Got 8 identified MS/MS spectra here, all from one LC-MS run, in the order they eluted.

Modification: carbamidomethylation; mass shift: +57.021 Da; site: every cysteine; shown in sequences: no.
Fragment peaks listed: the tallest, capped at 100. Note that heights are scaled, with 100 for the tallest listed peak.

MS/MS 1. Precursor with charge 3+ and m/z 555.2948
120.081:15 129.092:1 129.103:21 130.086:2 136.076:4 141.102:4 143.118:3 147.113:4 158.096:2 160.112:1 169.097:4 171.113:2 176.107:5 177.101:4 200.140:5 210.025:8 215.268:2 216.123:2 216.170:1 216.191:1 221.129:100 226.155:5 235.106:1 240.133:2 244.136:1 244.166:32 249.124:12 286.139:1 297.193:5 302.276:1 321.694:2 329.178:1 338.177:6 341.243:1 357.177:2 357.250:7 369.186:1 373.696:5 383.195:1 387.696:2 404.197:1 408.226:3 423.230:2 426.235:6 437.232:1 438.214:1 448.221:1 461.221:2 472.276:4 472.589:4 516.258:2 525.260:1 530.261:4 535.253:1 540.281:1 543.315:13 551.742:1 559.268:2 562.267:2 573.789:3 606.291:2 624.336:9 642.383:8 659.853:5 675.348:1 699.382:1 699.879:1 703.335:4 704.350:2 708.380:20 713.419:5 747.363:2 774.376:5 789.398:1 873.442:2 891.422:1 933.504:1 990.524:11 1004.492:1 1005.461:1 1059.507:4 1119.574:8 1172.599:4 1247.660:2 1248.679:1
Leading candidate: TFPAKEGGYAVADLPK
Reliability: firm, 99%
Elemental formula: C77H118N18O23
Calculated monoisotopic mass: 1662.8617 Da
Explained intensity: 75%
Bond coverage: 13 of 15
Stretches of unproven order: T1-F2, G8-Y9
Identified fragments: 120.081 immonium F, 129.103 y(1)-H2O+, 130.086 y(1)-NH3+, 136.076 immonium Y, 141.102 internal-PA-CO, 143.118 internal-AV-CO, 147.113 y(1)+, 169.097 internal-PA, 171.113 internal-AV, 200.140 internal-AK, 221.129 a(2)+, 226.155 y(2)-H2O+, 235.106 internal-YA, 244.166 y(2)+, 249.124 b(2)+, 286.139 internal-VAD, 297.193 internal-PAK, 321.694 y(6)++, 357.177 internal-AVAD, 357.250 y(3)+, 426.235 internal-PAKE, 472.276 y(4)+, 472.589 y(14)+++, 540.281 internal-PAKEGG, 543.315 y(5)+, 624.336 y(12)++, 642.383 y(6)+, 659.853 y(13)++, 699.382 y(14)-H2O++, 699.879 y(14)-H2O++ iso1, 708.380 y(14)++, 713.419 y(7)+, 933.504 y(9)+, 990.524 y(10)+, 1004.492 b(10)-H2O+, 1005.461 b(10)-NH3+, 1119.574 y(11)+, 1247.660 y(12)+

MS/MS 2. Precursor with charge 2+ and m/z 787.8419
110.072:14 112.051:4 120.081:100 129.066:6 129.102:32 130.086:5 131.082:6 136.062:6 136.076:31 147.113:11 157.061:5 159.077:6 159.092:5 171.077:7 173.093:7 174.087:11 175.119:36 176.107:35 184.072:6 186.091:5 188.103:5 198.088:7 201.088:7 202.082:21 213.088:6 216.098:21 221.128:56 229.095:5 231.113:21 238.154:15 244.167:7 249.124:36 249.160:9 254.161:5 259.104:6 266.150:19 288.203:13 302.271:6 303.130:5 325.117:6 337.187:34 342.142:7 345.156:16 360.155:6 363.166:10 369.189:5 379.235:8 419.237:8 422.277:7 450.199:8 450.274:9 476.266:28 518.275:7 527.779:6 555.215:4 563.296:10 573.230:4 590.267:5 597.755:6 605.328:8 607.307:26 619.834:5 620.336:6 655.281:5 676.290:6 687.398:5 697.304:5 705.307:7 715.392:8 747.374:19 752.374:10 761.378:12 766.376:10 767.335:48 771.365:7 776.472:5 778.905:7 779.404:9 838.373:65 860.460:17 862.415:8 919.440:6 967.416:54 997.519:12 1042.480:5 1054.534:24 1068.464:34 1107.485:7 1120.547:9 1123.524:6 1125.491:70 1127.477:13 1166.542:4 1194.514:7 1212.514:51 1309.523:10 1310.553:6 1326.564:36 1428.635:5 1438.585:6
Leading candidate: FTNSGTEACMGMLR
Reliability: firm, 99%
Elemental formula: C63H103N19O22S3
Calculated monoisotopic mass: 1573.6687 Da
Explained intensity: 58%
Bond coverage: 11 of 13
Protein match: glutamate-1-semialdehyde 2,1-aminomutase (GSA, D7G5Q0)
Position in protein: 170-183
Stretches of unproven order: F1-T2, G11-M12
Identified fragments: 120.081 immonium F, 131.082 internal-GT-CO, 159.077 internal-GT, 173.093 internal-EA-CO, 174.087 internal-NS-CO, 175.119 y(1)+, 184.072 internal-NS-H2O, 188.103 internal-TN-CO, 198.088 internal-TN-H2O, 201.088 internal-EA, 202.082 internal-NS, 216.098 internal-TN, 221.128 a(2)+, 231.113 b(2)-H2O+, 249.124 b(2)+, 259.104 internal-NSG, 288.203 y(2)+, 303.130 internal-TNS, 345.156 b(3)-H2O+, 363.166 b(3)+, 450.199 b(4)+, 476.266 y(4)+, 597.755 y(11)-H2O++, 607.307 y(5)+, 705.307 y(13)-H2O++, 767.335 y(6)+, 838.373 y(7)+, 967.416 y(8)+, 1068.464 y(9)+, 1107.485 y(10)-H2O+, 1125.491 y(10)+, 1194.514 y(11)-H2O+, 1212.514 y(11)+, 1309.523 y(12)-NH3+, 1326.564 y(12)+

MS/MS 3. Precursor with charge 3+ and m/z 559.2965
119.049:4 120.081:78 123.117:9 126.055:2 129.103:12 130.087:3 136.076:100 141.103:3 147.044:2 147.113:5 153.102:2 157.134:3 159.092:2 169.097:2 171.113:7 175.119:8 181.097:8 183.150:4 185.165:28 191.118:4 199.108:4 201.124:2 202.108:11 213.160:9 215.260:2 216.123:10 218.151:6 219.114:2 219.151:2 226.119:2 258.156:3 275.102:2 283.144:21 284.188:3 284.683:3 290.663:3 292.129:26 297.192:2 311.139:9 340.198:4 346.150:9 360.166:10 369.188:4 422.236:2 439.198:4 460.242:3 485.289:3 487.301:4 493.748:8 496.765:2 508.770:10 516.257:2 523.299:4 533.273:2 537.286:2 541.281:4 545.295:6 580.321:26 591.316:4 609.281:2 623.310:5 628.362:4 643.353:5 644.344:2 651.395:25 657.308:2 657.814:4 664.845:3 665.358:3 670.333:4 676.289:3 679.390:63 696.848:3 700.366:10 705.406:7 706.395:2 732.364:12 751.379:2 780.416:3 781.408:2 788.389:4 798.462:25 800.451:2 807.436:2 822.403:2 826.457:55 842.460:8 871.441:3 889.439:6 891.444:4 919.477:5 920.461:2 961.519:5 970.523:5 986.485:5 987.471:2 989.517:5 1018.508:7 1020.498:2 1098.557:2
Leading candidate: VIAFM(+15.99)QQHFAGAALR
Reliability: firm, 99%
Elemental formula: C76H118N22O19S
Calculated monoisotopic mass: 1674.8664 Da
Explained intensity: 23%
Bond coverage: 8 of 14
Protein match: ABC transporter domain-containing protein (Esi_0366_0019, D7FZE8)
Position in protein: 1867-1881
Stretches of unproven order: V1-I2, M5-Q6, F9-A10, G11-L14
Identified fragments: 120.081 immonium F, 175.119 y(1)+, 185.165 a(2)+, 213.160 b(2)+, 487.301 y(5)+, 541.281 y(10)-NH3++, 591.316 y(11)-CH4SO++, 623.310 y(11)++, 664.845 y(12)-CH4SO++, 696.848 y(12)++, 700.366 y(13)-CH4SO++, 705.406 y(7)+, 732.364 y(13)++, 751.379 b(14)++, 842.460 y(8)+, 970.523 y(9)+

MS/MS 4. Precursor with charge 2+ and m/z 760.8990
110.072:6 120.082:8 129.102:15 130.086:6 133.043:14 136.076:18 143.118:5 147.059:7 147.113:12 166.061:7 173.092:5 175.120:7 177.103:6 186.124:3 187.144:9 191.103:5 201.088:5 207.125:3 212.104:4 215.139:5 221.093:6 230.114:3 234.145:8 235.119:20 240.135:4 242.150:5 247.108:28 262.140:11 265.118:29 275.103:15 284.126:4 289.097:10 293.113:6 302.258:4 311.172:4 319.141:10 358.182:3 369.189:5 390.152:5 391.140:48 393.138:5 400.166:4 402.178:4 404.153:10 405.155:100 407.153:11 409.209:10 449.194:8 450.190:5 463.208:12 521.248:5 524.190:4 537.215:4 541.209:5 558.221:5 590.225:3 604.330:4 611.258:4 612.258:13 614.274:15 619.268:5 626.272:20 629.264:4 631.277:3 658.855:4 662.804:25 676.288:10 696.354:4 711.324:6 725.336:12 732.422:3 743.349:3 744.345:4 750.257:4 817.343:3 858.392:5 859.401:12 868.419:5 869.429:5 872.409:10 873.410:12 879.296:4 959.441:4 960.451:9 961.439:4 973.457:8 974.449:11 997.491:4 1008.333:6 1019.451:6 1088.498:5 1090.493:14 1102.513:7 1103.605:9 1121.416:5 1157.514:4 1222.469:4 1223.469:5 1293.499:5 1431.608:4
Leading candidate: GFNVEELKEAGISK
Reliability: good, 90%
Elemental formula: C67H109N17O23
Calculated monoisotopic mass: 1519.7882 Da
Explained intensity: 11%
Bond coverage: 8 of 13
Protein match: 60S ribosomal protein L13 (Esi_0084_0036, D7G7K6)
Position in protein: 73-86
Stretches of unproven order: G1-F2, E9-I12
Identified fragments: 120.082 immonium F, 129.102 y(1)-H2O+, 130.086 y(1)-NH3+, 147.113 y(1)+, 177.103 a(2)+, 234.145 y(2)+, 319.141 b(3)+, 604.330 y(6)+, 658.855 y(12)++, 676.288 b(6)+, 732.422 y(7)+, 1103.605 y(10)+

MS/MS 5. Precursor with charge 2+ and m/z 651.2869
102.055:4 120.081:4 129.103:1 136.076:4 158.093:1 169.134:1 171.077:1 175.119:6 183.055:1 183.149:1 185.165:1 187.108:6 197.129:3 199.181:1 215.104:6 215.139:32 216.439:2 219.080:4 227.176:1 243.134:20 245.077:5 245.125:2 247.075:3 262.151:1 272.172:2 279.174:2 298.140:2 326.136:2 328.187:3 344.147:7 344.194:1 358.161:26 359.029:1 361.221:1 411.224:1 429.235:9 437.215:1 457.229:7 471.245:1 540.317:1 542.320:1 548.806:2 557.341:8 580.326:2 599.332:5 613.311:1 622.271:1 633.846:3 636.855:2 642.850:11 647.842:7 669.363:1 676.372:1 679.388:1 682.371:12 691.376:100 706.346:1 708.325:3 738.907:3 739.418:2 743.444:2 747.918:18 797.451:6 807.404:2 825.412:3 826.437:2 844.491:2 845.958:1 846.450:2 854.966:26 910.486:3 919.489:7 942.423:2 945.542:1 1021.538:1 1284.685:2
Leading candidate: DMLSFSGTSNDK
Reliability: good, 90%
Elemental formula: C53H84N14O22S
Calculated monoisotopic mass: 1300.5605 Da
Explained intensity: 4%
Bond coverage: 3 of 11
Protein match: CS domain-containing protein (Esi_0301_0005, D8LKN6)
Position in protein: 36-47
Stretches of unproven order: D1-M2, S4-F5, S6-K12
Identified fragments: 120.081 immonium F, 129.103 y(1)-H2O+, 219.080 a(2)+, 247.075 b(2)+, 708.325 y(7)+, 942.423 y(9)+

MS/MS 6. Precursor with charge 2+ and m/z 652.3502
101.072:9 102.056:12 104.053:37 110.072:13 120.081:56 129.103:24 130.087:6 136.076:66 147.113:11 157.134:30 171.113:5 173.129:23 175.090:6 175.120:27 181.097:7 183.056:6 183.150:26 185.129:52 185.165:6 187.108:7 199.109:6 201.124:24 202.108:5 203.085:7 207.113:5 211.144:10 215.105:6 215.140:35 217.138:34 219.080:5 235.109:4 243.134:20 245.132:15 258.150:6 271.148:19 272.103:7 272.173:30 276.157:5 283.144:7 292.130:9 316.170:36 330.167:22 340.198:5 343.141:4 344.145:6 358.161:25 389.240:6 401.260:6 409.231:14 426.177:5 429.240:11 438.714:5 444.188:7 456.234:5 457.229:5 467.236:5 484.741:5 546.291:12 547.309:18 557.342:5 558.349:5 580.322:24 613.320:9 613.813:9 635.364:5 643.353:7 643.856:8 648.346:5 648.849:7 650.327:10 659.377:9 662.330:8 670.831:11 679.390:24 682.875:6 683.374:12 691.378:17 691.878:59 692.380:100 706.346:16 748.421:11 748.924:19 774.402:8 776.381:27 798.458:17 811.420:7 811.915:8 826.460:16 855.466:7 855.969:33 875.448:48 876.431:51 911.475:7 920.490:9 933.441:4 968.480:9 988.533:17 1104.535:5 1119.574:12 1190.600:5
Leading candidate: LAMIVNDGTIEK
Reliability: firm, 99%
Elemental formula: C56H98N14O19S
Calculated monoisotopic mass: 1302.6853 Da
Explained intensity: 22%
Bond coverage: 9 of 11
Protein match: Peroxyredoxin (PRX5, D8LG20)
Position in protein: 172-183
Stretches of unproven order: N6-D7, G8-T9
Identified fragments: 102.056 immonium E, 104.053 immonium M, 129.103 y(1)-H2O+, 130.087 y(1)-NH3+, 147.113 y(1)+, 157.134 a(2)+, 185.129 b(2)+, 276.157 y(2)+, 316.170 b(3)+, 389.240 y(3)+, 547.309 y(5)+, 776.381 y(7)+, 875.448 y(8)+, 988.533 y(9)+, 1119.574 y(10)+, 1190.600 y(11)+

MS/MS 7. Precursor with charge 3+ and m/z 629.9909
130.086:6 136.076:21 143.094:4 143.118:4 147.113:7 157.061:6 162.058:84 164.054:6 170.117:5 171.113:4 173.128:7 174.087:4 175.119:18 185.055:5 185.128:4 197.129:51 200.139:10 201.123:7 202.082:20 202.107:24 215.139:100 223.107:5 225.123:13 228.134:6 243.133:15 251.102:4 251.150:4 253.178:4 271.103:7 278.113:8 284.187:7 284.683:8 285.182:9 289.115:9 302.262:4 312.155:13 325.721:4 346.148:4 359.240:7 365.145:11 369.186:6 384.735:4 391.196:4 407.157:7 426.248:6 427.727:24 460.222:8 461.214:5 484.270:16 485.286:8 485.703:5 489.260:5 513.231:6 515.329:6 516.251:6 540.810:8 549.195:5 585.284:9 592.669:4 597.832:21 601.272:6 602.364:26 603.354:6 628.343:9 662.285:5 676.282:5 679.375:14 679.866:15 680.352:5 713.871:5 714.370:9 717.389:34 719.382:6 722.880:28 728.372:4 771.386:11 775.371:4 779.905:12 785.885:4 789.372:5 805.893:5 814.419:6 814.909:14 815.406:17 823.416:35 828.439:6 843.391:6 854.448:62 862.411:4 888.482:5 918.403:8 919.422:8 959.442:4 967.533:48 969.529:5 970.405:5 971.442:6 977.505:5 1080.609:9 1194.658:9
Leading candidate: EISNSYNILHDSGVALR
Reliability: firm, 99%
Elemental formula: C81H130N24O28
Calculated monoisotopic mass: 1886.9486 Da
Explained intensity: 60%
Bond coverage: 12 of 16
Protein match: Putative peroxiredoxin ycf42 (ycf42, D1J761)
Position in protein: 111-127
Stretches of unproven order: E1-I2, S5-Y6, G13-V14, A15-L16
Identified fragments: 136.076 immonium Y, 143.118 internal-VA-CO, 171.113 internal-VA, 173.128 internal-IS-CO, 174.087 internal-SN-CO, 175.119 y(1)+, 185.128 internal-AL, 200.139 internal-NI-CO, 201.123 internal-IS, 202.082 internal-SN, 215.139 a(2)+, 223.107 internal-SY-CO, 225.123 b(2)-H2O+, 228.134 internal-NI, 243.133 b(2)+, 251.102 internal-SY, 251.150 internal-LH, 271.103 internal-SNS-H2O, 278.113 internal-YN, 289.115 internal-SNS, 312.155 b(3)-H2O+, 359.240 y(3)+, 365.145 internal-NSY, 391.196 internal-YNI, 427.727 y(8)++, 484.270 y(9)++, 513.231 b(5)-H2O+, 515.329 y(5)+, 540.810 y(10)++, 597.832 y(11)++, 602.364 y(6)+, 713.871 y(13)-H2O++, 714.370 y(13)-NH3++, 717.389 y(7)+, 722.880 y(13)++, 771.386 y(14)-NH3++, 779.905 y(14)++, 814.419 y(15)-H2O++, 814.909 y(15)-NH3++, 815.406 y(15)-NH3++ iso1, 823.416 y(15)++, 854.448 y(8)+, 967.533 y(9)+, 1080.609 y(10)+, 1194.658 y(11)+

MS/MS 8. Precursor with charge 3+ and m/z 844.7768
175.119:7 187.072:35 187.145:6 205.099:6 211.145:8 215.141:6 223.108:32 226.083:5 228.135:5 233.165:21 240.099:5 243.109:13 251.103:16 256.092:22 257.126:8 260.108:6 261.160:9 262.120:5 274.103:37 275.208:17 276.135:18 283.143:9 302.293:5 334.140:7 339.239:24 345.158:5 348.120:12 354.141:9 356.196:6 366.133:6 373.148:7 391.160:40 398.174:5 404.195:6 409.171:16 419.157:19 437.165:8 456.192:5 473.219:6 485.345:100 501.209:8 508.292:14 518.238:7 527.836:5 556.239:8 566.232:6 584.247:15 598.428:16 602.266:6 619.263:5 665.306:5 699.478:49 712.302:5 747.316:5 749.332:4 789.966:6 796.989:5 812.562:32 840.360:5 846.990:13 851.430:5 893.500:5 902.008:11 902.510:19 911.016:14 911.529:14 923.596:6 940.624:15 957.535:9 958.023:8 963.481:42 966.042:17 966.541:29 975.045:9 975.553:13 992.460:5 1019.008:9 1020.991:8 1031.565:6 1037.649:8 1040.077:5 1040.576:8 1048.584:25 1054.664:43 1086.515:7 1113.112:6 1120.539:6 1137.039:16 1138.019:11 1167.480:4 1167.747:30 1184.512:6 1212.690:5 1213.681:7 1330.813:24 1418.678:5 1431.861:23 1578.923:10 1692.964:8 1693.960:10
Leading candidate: ADSYFQQNFTYLNQITLPLKK
Reliability: firm, 99%
Elemental formula: C118H178N28O34
Calculated monoisotopic mass: 2531.3060 Da
Explained intensity: 69%
Bond coverage: 17 of 20
Protein match: Small ribosomal subunit protein uS9c (rps9, D1J729)
Position in protein: 45-65
Stretches of unproven order: A1-D2, P18-L19
Identified fragments: 187.072 b(2)+, 187.145 internal-IT-CO, 211.145 internal-LP, 215.141 internal-IT, 223.108 internal-SY-CO, 228.135 internal-LN, 243.109 internal-QN, 251.103 internal-SY, 256.092 b(3)-H2O+, 257.126 internal-QQ, 262.120 internal-NF, 274.103 b(3)+, 275.208 y(2)+, 276.135 internal-FQ, 339.239 internal-PLK, 348.120 internal-DSY-H2O, 356.196 internal-LNQ, 366.133 internal-DSY, 398.174 internal-SYF, 404.195 internal-FQQ, 409.171 a(4)+, 419.157 b(4)-H2O+, 437.165 b(4)+, 485.345 y(4)+, 518.238 internal-FQQN, 527.836 y(9)++, 566.232 b(5)-H2O+, 598.428 y(5)+, 699.478 y(6)+, 712.302 b(6)+, 789.966 y(13)++, 812.562 y(7)+, 840.360 b(7)+, 846.990 y(14)++, 902.008 y(15)-H2O++, 902.510 y(15)-NH3++, 911.016 y(15)++, 923.596 y(8)-NH3+, 940.624 y(8)+, 966.042 y(16)-H2O++, 966.541 y(16)-NH3++, 975.045 y(16)++, 975.553 y(16)++ iso1, 1040.077 y(17)-NH3++, 1040.576 y(17)-NH3++ iso1, 1048.584 y(17)++, 1054.664 y(9)+, 1167.747 y(10)+, 1184.512 b(10)-H2O+, 1330.813 y(11)+, 1431.861 y(12)+, 1578.923 y(13)+, 1692.964 y(14)+, 1693.960 y(14)+ iso1

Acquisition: Material from Ectocarpus siliculosus was analysed. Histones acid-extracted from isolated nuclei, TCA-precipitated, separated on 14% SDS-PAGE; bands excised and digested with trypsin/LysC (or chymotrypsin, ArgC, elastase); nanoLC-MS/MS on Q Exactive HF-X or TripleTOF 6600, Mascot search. Experimental condition: strain: Ec32; material: histones from isolated nuclei; extract: acid-extracted histones, SDS-PAGE gel band, protease digest. The enzyme used for digestion was trypsin. Fragment spectra were generated by HCD and measured on Q Exactive HF-X.